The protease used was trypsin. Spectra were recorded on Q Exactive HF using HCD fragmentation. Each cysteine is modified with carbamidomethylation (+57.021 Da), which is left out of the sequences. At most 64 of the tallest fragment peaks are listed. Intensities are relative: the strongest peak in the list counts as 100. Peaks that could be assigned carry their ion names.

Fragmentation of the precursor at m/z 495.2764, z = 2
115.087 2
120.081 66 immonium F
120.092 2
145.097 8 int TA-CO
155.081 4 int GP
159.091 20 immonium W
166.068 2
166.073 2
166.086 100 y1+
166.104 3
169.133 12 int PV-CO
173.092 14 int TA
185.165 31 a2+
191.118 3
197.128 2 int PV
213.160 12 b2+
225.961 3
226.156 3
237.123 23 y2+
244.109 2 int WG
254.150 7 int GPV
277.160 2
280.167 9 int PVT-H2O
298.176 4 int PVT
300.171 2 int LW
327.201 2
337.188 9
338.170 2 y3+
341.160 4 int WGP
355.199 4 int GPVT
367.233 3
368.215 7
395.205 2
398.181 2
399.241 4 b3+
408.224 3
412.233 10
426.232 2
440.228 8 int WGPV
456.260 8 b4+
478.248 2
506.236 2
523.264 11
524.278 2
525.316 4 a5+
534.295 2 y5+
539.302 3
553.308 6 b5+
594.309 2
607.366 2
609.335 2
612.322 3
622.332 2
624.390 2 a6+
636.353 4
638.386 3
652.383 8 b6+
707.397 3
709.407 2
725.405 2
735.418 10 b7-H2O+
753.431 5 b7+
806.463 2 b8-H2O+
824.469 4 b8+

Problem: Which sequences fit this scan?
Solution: VLWGPVTAF [99%]

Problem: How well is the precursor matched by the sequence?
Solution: Referenced to the computed m/z of 495.2764, the error is 0.0 ppm.

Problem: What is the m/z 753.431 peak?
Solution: The ion at m/z 753.431 is b7+, corresponding to the first 7 residues (VLWGPVT), charge 1+.

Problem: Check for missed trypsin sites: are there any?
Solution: No missed sites.